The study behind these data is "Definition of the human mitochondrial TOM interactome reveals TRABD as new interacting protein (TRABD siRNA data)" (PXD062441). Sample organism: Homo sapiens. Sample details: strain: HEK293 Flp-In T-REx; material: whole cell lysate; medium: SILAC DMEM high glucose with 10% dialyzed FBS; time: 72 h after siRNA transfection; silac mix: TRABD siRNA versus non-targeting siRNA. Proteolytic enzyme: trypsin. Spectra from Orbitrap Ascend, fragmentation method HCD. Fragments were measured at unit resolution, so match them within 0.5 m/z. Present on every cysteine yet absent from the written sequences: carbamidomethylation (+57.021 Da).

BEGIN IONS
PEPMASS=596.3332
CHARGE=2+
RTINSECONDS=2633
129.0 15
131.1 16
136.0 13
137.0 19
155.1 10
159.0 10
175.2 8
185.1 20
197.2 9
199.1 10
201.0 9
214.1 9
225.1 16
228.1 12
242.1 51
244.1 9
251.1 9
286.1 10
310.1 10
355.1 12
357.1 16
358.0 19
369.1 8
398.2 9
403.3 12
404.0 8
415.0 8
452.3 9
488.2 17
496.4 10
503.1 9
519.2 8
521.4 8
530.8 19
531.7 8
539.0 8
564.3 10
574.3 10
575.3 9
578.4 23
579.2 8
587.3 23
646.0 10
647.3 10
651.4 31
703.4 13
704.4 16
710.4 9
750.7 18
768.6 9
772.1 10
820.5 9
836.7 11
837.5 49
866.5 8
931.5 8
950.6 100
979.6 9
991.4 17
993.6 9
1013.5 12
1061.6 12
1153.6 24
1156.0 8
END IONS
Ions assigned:
- y1 +R[+10.0083], 185.1
- y2 +T, 286.1
- y4 +TT, 488.2
- y5 +Y, 651.4
- y7 +SV, 837.5
- y8 +L, 950.6
- b2 +LQ, 242.1
- b3 +L, 355.1
- b6 +SVY, 704.4
- y9-NH3, 1061.6
- b2-NH3, 225.1
- a2, 214.1
- precursor-H2O²⁺, 587.3
- Imm-Y, 136.0
Sequences that fit:
1. LQLSVYTTTR[+10.0083] (very high, 99%)
PTMs: a heavy SILAC label on R10
Chemical formula: C46[13C]6H88N10[15N]4O17
Mass error: -1.3 ppm
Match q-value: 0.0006
Observed mass: 1190.652 Da